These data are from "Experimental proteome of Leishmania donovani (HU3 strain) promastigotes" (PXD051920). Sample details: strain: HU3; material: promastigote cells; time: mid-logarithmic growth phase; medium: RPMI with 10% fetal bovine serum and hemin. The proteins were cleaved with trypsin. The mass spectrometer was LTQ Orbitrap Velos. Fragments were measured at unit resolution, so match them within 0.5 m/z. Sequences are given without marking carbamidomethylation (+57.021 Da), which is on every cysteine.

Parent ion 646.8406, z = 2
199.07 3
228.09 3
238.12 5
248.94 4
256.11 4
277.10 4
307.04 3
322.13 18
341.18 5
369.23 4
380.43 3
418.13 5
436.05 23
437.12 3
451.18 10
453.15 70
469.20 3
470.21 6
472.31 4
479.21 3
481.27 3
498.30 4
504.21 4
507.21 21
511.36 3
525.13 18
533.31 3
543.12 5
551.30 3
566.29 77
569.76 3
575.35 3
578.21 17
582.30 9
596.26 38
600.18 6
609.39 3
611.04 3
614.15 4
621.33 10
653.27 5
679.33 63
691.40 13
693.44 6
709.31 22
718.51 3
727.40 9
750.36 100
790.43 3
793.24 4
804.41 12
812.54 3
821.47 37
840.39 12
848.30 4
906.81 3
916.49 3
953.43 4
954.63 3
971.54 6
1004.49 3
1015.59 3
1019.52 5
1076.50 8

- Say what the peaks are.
    199.07 b2-H2O+
  256.11 b3-H2O+
  322.13 y2+
  436.05 y3-NH3+
  437.12 y3-NH3+ M+1
  453.15 y3+
  525.13 b6-H2O+
  543.12 b6+
  566.29 y4+
  582.30 y11++
  596.26 b7-H2O+
  614.15 b7+
  679.33 y5+
  709.31 b8-H2O+
  727.40 b8+
  750.36 y6+
  804.41 y7-NH3+
  821.47 y7+
  840.39 b9+
  953.43 b10-H2O+
  954.63 b10-H2O+ M+1
  971.54 b10+
  1019.52 y9+
  1076.50 y10+

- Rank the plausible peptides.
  {"ESGPTAAIIMFR": 0.99}

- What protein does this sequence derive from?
  NTF2 domain-containing protein (LdCL_210009700, A0A3Q8IBY3), residues 338 to 349 (shared; other genes: 4).

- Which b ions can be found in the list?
  b6, b7, b8, b9 and b10.